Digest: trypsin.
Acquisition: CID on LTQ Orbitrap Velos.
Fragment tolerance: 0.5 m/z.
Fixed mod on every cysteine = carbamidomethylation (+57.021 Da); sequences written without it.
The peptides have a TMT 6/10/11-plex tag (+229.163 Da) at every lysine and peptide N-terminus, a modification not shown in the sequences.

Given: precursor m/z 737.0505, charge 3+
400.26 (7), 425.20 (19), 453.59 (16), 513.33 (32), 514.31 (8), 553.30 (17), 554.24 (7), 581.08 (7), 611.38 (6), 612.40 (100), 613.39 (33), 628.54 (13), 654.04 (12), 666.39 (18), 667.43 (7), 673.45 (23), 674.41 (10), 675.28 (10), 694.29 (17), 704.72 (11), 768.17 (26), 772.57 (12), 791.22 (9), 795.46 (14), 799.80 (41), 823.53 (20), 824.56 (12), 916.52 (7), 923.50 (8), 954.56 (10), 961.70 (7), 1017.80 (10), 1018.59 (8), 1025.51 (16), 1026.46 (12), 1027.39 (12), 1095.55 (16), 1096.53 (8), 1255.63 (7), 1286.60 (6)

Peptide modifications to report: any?
The answer is no.

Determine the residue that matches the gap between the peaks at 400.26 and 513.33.
Subtraction gives 113.07, which matches the residue mass of leucine or isoleucine (L/I) (113.08).

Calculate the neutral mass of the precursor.
2208.130 Da, where the mass equals 3 times (m/z − 1.00728).

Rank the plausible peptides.
* GLLVPNMCGDQELQHLR | 0.99

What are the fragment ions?
612.40 (b4), 799.80 (y13(2+)), 613.39 (b4+i), 513.33 (b3), 823.53 (b6), 425.20 (y3), 666.39 (y5), 553.30 (y4), 694.29 (y11(2+)), 1095.55 (y9), 795.46 (y6), 628.54 (y10(2+)), 772.57 (b12(2+)), 824.56 (b6+i), 954.56 (b7), 514.31 (b3+i), 923.50 (y7), 667.43 (y5+i), 1255.63 (y10), 554.24 (y4+i), 400.26 (b2), 961.70 (b15(2+)), 1286.60 (b10)